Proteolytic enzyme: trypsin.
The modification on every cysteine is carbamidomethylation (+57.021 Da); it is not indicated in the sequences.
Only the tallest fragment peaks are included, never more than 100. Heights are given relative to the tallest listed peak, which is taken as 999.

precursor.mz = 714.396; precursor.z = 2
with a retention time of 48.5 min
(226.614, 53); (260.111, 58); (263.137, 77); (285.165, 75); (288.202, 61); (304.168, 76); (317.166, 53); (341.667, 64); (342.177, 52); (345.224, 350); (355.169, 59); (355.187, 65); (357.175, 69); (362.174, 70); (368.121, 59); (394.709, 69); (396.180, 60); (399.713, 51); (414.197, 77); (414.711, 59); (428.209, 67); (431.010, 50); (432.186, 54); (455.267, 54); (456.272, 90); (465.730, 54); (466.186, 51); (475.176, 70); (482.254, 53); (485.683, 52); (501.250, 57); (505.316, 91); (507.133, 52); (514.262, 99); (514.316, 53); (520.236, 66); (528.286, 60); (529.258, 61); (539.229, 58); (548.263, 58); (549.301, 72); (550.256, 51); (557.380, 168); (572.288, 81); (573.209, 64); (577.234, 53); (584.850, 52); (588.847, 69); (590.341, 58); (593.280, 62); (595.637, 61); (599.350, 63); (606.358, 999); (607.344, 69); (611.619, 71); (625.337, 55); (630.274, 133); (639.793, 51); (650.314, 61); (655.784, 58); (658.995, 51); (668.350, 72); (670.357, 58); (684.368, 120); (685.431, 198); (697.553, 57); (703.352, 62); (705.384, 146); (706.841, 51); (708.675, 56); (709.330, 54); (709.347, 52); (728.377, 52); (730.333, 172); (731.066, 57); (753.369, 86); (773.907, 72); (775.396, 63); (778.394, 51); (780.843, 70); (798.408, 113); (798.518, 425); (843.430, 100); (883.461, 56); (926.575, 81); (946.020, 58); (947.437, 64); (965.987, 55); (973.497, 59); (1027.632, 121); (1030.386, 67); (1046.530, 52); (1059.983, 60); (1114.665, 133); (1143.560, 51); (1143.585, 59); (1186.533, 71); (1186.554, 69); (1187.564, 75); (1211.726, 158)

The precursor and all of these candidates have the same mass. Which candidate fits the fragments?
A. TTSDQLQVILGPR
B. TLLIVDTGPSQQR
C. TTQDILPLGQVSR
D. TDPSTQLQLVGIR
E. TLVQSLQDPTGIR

TDPSTQLQLVGIR, choice D.

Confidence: 99%
Peak annotations:
  288.202 y2
  345.224 y3
  414.197 PSTQ internal
  505.316 y9-H2O++
  514.316 y9++
  557.380 y5
  606.358 y11++
  630.274 b6
  685.431 y6
  705.384 prec-H2O++
  798.518 y7
  926.575 y8
  1027.632 y9
  1114.665 y10
  1211.726 y11